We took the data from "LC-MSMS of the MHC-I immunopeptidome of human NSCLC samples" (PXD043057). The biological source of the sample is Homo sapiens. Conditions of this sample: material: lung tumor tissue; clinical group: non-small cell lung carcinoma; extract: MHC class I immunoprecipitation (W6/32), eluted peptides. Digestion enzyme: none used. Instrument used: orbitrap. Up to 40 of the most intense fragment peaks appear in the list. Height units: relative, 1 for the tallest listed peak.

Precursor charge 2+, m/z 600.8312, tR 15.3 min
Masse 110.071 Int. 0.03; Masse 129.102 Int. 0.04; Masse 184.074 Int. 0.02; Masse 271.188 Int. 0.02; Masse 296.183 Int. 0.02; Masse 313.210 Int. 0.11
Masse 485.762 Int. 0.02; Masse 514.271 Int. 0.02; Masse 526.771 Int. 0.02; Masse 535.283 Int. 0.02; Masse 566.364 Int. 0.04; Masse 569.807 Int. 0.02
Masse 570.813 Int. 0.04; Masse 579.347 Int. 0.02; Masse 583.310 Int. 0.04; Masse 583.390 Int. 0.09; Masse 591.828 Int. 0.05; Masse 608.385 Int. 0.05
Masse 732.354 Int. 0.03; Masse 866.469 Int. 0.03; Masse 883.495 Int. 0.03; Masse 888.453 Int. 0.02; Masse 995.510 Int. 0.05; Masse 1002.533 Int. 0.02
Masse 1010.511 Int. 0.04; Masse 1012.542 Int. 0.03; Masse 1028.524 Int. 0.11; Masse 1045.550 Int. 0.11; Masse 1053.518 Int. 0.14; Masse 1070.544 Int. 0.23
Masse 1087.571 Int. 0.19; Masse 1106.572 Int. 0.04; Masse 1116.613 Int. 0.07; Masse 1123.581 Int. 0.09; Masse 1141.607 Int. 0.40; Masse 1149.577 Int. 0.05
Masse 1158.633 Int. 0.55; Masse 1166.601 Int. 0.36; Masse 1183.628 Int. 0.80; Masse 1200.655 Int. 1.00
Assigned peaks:
y6	732.354
y7 +R	888.453
b2 +RR	313.210
b6	883.495
b7 +E	1012.542
b8²⁺ +G	535.283
y8-NH3²⁺	514.271
b2-NH3	296.183
b4-NH3	608.385
b6-NH3	866.469
b7-NH3	995.510
b8-NH3²⁺	526.771
parent-H2O²⁺	591.828
parent	1200.655
First choice: RRRREEEGL, 0.55; or RRRREEEGI, 0.35
Neutral mass: 1199.648 Da